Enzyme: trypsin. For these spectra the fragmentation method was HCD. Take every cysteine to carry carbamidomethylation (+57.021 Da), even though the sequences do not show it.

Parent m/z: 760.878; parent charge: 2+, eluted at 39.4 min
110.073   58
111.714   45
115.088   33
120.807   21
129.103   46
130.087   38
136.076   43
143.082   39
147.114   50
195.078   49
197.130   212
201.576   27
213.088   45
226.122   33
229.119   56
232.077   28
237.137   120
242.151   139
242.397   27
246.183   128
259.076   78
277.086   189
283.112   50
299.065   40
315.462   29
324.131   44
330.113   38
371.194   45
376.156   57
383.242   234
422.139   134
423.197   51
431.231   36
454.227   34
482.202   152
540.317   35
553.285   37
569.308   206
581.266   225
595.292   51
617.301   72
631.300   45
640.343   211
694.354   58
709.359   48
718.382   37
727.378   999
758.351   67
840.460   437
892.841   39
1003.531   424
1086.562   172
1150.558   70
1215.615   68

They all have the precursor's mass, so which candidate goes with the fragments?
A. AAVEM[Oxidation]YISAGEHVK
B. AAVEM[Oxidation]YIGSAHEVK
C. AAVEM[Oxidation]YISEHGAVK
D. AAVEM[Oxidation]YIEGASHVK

A, sequence AAVEM[Oxidation]YISAGEHVK. Counting the matched b and y ions gives 12 for A, 9 for B, 10 for C and 10 for D.

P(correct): 99%
Annotated peaks: 110.073 is imm(H) | 115.088 is a2 | 129.103 is y1-H2O | 130.087 is y1-NH3 | 136.076 is imm(Y) | 143.082 is b2 | 147.114 is y1 | 229.119 is int(VE) | 237.137 is int(HV) | 242.151 is b3 | 246.183 is y2 | 259.076 is int(EM[Oxidation]-H2O) | 277.086 is int(EM[Oxidation]) | 324.131 is int(GEH) | 371.194 is b4 | 376.156 is int(VEM[Oxidation]) | 383.242 is y3 | 423.197 is int(GEHV) | 569.308 is y5 | 631.300 is y11-H2O^2 | 640.343 is y6 | 709.359 is y7-H2O | 727.378 is y7 | 840.460 is y8 | 1003.531 is y9 | 1086.562 is y10-CH4SO | 1150.558 is y10 | 1215.615 is y11-CH4SO